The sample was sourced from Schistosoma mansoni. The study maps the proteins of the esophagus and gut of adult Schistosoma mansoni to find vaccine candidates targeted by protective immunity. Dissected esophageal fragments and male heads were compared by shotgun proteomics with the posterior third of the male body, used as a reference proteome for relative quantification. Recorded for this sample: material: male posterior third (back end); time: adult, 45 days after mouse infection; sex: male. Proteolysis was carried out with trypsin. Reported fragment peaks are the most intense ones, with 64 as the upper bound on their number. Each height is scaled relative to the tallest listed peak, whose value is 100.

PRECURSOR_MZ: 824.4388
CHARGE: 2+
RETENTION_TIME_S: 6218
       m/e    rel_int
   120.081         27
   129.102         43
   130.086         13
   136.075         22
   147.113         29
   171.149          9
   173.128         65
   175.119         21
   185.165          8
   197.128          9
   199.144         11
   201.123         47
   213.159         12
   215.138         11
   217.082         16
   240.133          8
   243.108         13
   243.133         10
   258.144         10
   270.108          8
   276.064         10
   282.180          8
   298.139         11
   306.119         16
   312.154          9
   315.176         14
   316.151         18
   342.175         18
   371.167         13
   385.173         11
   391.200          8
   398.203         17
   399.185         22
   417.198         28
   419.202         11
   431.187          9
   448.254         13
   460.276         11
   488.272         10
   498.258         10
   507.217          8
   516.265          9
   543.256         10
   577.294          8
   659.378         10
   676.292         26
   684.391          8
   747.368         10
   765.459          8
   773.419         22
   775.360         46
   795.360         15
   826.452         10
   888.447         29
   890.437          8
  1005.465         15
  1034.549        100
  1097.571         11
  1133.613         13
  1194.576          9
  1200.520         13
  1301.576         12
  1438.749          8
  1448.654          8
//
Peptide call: KQADYLGVPVEGPFK
ID confidence: probable
Formula: C77H118N18O22; Calculated monoisotopic mass: 1646.8668 Da; Precursor mass error: -2.3 ppm; Explained intensity: 17%; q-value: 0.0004; Measured neutral mass: 1646.863 Da; Residues the ladder does not order: K1-V8, P9-V10, G12-F14
Assigned peaks: immonium F = 120.081 | y1-H2O = 129.102 | y1-NH3 = 130.086 | immonium Y = 136.075 | y1 = 147.113 | b2-NH3 = 240.133 | y4 = 448.254 | y5 = 577.294 | y7 = 773.419